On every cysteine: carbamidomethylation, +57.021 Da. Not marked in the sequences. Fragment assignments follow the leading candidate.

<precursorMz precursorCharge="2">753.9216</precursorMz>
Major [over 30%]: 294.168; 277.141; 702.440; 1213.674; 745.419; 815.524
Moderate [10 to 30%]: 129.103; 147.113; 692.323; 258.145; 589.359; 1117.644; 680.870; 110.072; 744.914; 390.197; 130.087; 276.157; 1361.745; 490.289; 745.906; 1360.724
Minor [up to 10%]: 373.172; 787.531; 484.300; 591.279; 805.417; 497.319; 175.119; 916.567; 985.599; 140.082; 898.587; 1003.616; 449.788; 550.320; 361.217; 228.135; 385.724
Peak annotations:
110.072  immonium H
129.103  y1-H2O
130.087  y1-NH3
147.113  y1
258.145  y2-H2O
276.157  y2
277.141  b2-NH3
294.168  b2
373.172  y3-NH3
390.197  y3
449.788  b8-H2O^2
490.289  b4
550.320  b10-H2O^2
589.359  b5
591.279  y5
680.870  b12^2
692.323  y6
702.440  b6
744.914  p-H2O^2
745.419  p-NH3^2
787.531  a7
805.417  y7
815.524  b7
916.567  b8
985.599  b9-H2O
1003.616  b9
1117.644  b10
1213.674  y11
1360.724  b12
Proposed peptide: HRPVVIITSNNEK (very strong, 99%)
PTMs: none
Chemical formula: C65H111N21O20
Precursor error: -1.8 ppm
Bonds covered: 10 of 12
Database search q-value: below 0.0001
Protein's organism: Paracoccus denitrificans
Stretches of unproven order: H1-R2, P3-V4

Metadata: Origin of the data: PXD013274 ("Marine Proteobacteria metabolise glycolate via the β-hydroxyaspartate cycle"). The material is from Paracoccus denitrificans PD1222. Recorded for this sample: strain: PD1222; material: cells; time: mid-exponential phase; extract: SDS lysate, tryptic peptides (SP3). Proteins were digested with trypsin. The measurements were made on Q Exactive.